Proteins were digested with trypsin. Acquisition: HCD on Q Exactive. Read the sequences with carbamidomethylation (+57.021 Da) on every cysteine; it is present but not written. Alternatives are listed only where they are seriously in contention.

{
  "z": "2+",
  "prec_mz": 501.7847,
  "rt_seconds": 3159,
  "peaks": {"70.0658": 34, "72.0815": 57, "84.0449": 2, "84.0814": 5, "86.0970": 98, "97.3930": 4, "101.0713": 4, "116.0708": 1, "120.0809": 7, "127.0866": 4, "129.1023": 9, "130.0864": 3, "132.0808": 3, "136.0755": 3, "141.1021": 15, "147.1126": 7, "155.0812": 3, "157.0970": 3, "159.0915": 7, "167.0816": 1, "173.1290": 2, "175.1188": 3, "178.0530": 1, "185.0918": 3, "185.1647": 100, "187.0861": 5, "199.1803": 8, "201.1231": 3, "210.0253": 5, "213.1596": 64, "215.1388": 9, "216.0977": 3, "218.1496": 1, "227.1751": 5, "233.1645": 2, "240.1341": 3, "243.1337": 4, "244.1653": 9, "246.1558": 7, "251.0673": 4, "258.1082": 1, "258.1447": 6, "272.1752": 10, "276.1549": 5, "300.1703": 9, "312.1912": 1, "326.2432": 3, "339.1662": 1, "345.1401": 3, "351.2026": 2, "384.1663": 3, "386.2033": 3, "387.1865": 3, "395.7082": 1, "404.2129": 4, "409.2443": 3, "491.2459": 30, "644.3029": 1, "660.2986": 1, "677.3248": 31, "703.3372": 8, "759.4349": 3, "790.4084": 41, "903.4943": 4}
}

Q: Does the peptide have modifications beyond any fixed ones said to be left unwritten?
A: No, none to report.

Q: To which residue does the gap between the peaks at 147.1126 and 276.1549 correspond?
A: Spacing 129.0423 -> glutamate (E), residue mass 129.0426.

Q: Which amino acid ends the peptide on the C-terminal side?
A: Lysine [K].

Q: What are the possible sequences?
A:
* VLLWSQEK (very strong)

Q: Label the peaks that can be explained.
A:
147.1126: y1 +K
276.1549: y2 +E
404.2129: y3 +Q
491.2459: y4 +S
677.3248: y5 +W
339.1662: y5²⁺
790.4084: y6 +L
395.7082: y6²⁺
903.4943: y7 +L
213.1596: b2 +VL
326.2432: b3 +L
129.1023: y1-H2O
130.0864: y1-NH3
258.1447: y2-H2O
386.2033: y3-H2O
387.1865: y3-NH3
660.2986: y5-NH3
185.1647: a2
199.1803: LL-CO internal
216.0977: SQ internal
227.1751: LL internal
258.1082: QE internal
272.1752: LW-CO internal
300.1703: LW internal
345.1401: SQE internal
72.0815: V immonium
84.0449: E-H2O immonium
84.0814: K-NH3 immonium
86.0970: L/I immonium
101.0713: Q immonium
159.0915: W immonium

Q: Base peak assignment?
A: The ion a2 gives the peak at m/z 185.1647; it corresponds to the first 2 residues (VL), charge 1+, minus CO.

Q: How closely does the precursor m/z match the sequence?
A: Theoretical m/z 501.7846; mass error +0.3 ppm.

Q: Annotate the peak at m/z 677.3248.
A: The peak at m/z 677.3248 comes from y5, that is, the last 5 residues (WSQEK), charge 1+.

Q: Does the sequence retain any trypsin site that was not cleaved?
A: Count: 0.